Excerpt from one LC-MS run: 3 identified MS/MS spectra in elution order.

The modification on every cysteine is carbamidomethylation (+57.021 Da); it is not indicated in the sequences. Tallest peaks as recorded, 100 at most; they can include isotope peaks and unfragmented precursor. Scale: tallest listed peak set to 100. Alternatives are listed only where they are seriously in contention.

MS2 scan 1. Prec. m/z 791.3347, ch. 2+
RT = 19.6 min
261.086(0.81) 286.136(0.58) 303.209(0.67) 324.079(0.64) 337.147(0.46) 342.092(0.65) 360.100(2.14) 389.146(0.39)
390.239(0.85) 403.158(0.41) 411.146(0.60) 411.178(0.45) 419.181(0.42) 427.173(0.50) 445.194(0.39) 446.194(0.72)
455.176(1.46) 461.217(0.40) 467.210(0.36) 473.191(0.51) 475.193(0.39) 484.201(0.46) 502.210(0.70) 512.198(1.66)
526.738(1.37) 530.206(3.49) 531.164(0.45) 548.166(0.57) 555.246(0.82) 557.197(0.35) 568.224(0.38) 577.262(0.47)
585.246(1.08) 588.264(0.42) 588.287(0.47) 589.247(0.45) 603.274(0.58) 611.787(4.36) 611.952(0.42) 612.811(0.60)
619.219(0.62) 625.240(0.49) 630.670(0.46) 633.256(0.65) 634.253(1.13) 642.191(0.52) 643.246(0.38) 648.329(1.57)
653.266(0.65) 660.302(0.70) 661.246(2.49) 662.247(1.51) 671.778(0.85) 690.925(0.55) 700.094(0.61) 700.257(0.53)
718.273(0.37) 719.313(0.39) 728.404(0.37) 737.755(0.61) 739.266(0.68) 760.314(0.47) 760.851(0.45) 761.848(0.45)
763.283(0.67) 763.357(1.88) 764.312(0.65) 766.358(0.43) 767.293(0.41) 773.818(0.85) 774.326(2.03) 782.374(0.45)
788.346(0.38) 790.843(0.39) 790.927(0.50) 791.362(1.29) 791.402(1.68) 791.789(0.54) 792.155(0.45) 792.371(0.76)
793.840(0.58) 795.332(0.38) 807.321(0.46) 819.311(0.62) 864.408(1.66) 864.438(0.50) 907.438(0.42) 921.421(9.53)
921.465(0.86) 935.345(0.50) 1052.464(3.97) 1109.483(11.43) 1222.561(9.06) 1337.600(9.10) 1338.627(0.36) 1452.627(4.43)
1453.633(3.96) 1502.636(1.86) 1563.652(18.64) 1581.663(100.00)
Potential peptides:
#1 EDDLGMGTDEESKR, 99%
Marked peaks: internal-DLG 286.136; y2 303.209; b3-H2O 342.092; b3 360.100; y3 390.239; a4 445.194; b4-H2O 455.176; y8++ 461.217; b4 473.191; a5 502.210; b5-H2O 512.198; y9++ 526.738; b5 530.206; y10++ 555.246; y11-NH3++ 603.274; y11++ 611.787; a6 633.256; b6-H2O 643.246; y5 648.329; y12-H2O++ 660.302; b6 661.246; b6 iso1 662.247; b7-H2O 700.257; b7 718.273; y6 763.357; b8 819.311; y7 864.408; y8 921.421; y9 1052.464; y10 1109.483; y11 1222.561; y12 1337.600; y13 1452.627; y13 iso1 1453.633; precursor 1581.663

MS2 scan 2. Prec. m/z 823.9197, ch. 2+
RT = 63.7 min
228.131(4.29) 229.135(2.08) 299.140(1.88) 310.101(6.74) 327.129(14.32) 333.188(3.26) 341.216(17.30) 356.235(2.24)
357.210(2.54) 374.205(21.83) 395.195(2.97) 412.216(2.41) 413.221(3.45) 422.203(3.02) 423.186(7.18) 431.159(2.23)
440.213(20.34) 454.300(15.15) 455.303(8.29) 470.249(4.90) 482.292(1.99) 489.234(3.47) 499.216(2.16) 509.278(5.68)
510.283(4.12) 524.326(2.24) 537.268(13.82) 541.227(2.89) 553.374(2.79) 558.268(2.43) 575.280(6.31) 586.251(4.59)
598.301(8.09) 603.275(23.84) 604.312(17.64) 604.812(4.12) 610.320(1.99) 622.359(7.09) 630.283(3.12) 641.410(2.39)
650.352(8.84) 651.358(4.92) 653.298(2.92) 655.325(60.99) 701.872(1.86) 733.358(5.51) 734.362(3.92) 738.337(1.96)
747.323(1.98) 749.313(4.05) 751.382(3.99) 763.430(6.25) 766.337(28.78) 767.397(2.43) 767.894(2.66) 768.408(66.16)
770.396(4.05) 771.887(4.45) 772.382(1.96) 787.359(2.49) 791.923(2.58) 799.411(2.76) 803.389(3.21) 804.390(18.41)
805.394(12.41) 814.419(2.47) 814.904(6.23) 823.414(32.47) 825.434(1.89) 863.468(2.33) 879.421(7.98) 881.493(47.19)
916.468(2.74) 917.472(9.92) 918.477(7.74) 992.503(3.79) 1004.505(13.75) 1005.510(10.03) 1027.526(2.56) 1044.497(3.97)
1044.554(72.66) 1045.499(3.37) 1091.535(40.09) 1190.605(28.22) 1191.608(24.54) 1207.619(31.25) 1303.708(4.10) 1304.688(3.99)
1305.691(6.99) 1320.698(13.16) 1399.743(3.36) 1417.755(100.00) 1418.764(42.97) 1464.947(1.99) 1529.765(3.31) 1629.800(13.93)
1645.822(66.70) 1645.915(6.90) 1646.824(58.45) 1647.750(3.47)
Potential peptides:
#1 NDPLYYIIGQHSAR, 99%
Marked peaks: b3-NH3 310.101; b3 327.129; y3 333.188; internal-PLY 374.205; a4 412.216; b4-H2O 422.203; b4-NH3 423.186; b4 440.213; y4 470.249; internal-DPLY 489.234; internal-PLYY 537.268; a5 575.280; b5-NH3 586.251; y5 598.301; b5 603.275; y10++ 604.312; y10++ iso1 604.812; internal-PLYYI 650.352; internal-PLYYI iso1 651.358; y6 655.325; b6-NH3 749.313; y7-NH3 751.382; b6 766.337; y7 768.408; precursor-H2O++ 814.904; b7 879.421; y8 881.493; b8 992.503; y9-NH3 1027.526; y9 1044.554; y10 1207.619; y11 1320.698; y12-H2O 1399.743; y12 1417.755; y12 iso1 1418.764; precursor 1646.824

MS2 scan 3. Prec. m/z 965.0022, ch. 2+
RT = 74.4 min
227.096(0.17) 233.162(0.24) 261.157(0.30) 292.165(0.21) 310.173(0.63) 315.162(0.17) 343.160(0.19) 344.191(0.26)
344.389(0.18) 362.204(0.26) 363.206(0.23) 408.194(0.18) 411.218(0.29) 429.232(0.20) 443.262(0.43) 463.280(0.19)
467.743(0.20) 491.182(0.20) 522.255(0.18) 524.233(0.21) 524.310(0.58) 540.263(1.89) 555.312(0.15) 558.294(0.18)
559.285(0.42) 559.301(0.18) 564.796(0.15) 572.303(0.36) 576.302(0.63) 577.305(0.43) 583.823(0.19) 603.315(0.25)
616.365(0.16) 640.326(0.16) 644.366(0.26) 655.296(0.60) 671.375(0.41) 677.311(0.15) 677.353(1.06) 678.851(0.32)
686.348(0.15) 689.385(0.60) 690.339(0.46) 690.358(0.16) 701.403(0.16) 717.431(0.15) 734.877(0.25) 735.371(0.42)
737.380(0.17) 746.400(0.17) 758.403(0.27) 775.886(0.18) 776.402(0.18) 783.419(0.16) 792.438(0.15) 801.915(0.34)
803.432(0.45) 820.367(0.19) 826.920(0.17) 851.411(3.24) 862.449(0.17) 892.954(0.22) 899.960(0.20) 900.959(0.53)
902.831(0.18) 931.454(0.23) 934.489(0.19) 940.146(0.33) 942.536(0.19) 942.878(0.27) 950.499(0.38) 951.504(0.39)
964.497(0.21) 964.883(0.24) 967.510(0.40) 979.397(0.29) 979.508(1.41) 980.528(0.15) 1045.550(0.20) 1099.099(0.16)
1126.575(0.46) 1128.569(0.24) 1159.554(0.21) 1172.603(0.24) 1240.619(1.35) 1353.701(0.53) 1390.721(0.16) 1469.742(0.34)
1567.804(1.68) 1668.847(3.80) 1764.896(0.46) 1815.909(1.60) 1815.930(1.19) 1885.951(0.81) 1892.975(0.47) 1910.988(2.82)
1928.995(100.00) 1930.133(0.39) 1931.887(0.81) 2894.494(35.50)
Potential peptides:
#1 IFTVDLNFKPVDETYK, 90%
Marked peaks: a2 233.162; b2 261.157; y2-H2O 292.165; y2 310.173; b3 362.204; y3 411.218; b4-H2O 443.262; y4-H2O 522.255; y4 540.263; b5-H2O 558.294; b5 576.302; b5 iso1 577.305; y5 655.296; b6-H2O 671.375; y11++ 677.353; b6 689.385; y13-NH3++ 775.886; b7 803.432; y7 851.411; b8 950.499; b8 iso1 951.504; y8 979.508; y9 1126.575; y10 1240.619; y11 1353.701; y13 1567.804; y14 1668.847; b15-H2O 1764.896; y15 1815.909; precursor 1928.995

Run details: Enzyme: trypsin. For these measurements the instrument was timsTOF Pro.